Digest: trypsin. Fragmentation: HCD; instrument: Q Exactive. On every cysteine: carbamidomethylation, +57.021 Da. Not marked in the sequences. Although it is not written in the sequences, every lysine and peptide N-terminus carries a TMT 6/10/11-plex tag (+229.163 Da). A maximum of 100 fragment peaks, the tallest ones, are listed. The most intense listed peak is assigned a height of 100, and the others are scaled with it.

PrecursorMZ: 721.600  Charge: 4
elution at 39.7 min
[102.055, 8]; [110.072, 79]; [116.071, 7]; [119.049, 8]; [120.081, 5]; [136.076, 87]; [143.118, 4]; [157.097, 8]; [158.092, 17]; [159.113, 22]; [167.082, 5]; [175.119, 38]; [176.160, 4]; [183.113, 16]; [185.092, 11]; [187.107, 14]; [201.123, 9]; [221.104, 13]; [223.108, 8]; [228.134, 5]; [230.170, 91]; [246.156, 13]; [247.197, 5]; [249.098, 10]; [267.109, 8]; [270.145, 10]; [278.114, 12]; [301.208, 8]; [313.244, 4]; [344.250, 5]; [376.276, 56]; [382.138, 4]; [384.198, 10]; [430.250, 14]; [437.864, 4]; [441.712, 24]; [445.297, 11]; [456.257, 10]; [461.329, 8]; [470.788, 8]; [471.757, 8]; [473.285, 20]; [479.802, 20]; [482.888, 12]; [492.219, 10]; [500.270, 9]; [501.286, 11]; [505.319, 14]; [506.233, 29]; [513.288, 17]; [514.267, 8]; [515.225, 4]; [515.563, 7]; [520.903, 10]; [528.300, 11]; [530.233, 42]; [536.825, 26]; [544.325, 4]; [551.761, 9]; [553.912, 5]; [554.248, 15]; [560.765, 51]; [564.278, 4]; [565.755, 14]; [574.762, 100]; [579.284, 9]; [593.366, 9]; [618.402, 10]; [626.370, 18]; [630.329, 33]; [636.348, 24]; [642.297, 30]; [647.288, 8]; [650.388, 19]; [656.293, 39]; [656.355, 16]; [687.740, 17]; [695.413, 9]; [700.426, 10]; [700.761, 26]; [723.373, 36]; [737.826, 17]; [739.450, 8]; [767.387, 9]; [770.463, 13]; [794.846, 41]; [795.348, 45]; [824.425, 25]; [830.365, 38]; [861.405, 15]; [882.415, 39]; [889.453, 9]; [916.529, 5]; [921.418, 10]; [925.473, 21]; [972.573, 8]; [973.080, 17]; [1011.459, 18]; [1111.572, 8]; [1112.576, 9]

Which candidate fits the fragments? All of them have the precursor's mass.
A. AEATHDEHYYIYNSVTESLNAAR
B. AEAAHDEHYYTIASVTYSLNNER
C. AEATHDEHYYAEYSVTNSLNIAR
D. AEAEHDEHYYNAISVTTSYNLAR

D fits best.

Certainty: high
Matched peaks: 102.055: immonium E, 110.072: immonium H, 136.076: immonium Y, 158.092: y1-NH3, 159.113: int(SV-CO), 175.119: y1, 183.113: int(IS-H2O), 187.107: int(SV), 201.123: int(IS), 228.134: int(NL), 230.170: cleaved tag, 246.156: y2, 249.098: int(EH-H2O), 267.109: int(EH), 278.114: int(YN), 301.208: b1, 382.138: int(EHD), 384.198: b5²⁺, 430.250: b2, 437.864: b9³⁺, 441.712: b6²⁺, 456.257: y4-NH3, 473.285: y4, 492.219: b10³⁺, 501.286: b3, 506.233: b7²⁺, 530.233: b11³⁺, 553.912: b12³⁺, 565.755: b8-H2O²⁺, 574.762: b8²⁺, 630.329: b4, 636.348: y5, 647.288: b9-H2O²⁺, 656.293: b9²⁺, 723.373: y6, 737.826: b10²⁺, 767.387: b5, 794.846: b11²⁺, 795.348: b11²⁺+i, 824.425: y7, 830.365: b12²⁺, 882.415: b6, 921.418: b14-H2O²⁺, 925.473: y8, 1011.459: b7, 1111.572: y10, 1112.576: y10+i